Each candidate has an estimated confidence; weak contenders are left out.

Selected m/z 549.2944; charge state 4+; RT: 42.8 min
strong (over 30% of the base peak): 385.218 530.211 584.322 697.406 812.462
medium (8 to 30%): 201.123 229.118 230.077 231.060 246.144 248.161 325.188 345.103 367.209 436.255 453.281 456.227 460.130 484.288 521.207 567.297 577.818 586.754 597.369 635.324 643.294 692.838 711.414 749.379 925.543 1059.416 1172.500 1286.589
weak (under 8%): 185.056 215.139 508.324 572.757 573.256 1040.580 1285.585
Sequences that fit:
* KPLNMILDDGGDLTNLVHTK (very strong)
Chemical formula: C95H160N26O31S
Backbone bonds with an ion: 13 of 19
Protein match: Adenosylhomocysteinase (NEZAVI_LOCUS7373, A0A9P0H8U1)
Location: 93-112
Measured neutral mass: 2193.148 Da
Order taken from the database: K1-N4, D9-G11, T19-K20
Fragment assignments: 248.16: y2, 385.22: y3, 484.29: y4, 597.37: y5, 711.41: y6, 812.46: y7, 925.54: y8, 1040.58: y9, 635.32: y12^2+, 692.84: y13^2+, 749.38: y14^2+, 453.28: b4, 584.32: b5, 697.41: b6, 367.21: y3-18, 436.26: b4-17, 567.30: b5-17, 201.12: internal LD-28, 215.14: internal LT, 229.12: internal LD, 230.08: internal DGG, 231.06: internal DD, 325.19: internal PLN, 345.10: internal DDGG, 456.23: internal PLNM

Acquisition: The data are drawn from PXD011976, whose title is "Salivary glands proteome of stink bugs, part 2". The biological source of the sample is Nezara viridula. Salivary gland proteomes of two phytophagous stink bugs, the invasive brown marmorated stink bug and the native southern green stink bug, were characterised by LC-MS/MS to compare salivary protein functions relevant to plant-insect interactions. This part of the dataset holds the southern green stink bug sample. The sample: material: salivary glands; sex and stage: mature female; extract: soluble protein extract, trypsin digest. The peptides result from digestion with trypsin. MS instrument: Q Exactive Plus.